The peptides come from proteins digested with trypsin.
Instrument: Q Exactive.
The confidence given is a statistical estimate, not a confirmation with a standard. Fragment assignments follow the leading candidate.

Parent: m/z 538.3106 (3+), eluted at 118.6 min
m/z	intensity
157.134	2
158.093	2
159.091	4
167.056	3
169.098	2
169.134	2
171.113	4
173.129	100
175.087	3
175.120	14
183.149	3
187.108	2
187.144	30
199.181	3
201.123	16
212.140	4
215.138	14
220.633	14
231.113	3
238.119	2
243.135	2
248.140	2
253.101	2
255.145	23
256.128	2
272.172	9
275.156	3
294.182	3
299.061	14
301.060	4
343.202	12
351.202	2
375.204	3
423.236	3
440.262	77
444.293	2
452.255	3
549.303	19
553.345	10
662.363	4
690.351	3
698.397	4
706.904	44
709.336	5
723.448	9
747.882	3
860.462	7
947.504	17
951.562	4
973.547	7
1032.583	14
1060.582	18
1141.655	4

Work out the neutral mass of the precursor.
1611.910 Da, where the mass equals 3 times (m/z − 1.00728).

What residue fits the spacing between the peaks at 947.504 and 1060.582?
It works out to 113.078, which fits leucine or isoleucine (L/I) (residue mass 113.084).

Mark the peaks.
{"y1-17": 158.093, "int PA": 169.098, "int LG": 171.113, "a2": 173.129, "y1": 175.120, "b2": 201.123, "y4^2+": 220.633, "y2-17": 255.145, "y2": 272.172, "y4-17": 423.236, "y4": 440.262, "y5": 553.345, "b6": 662.363, "y13-17^2+": 698.397, "y13^2+": 706.904, "y7": 723.448, "b9": 947.504, "y9": 951.562, "a10": 1032.583, "b10": 1060.582}

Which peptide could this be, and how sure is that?
SLGTFRLDGILPAPR
Certainty: 99%

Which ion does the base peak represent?
m/z 173.129, ion a2, the first 2 residues (SL), charge 1+, minus CO.

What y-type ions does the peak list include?
y1, y2, y4, y5, y7, y9 and y13.

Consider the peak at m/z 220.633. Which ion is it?
The peak at m/z 220.633 comes from y4^2+, that is, the last 4 residues (PAPR), charge 2+.

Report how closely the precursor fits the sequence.
The theoretical value, m/z 538.3105, yields a relative error of +0.2 ppm.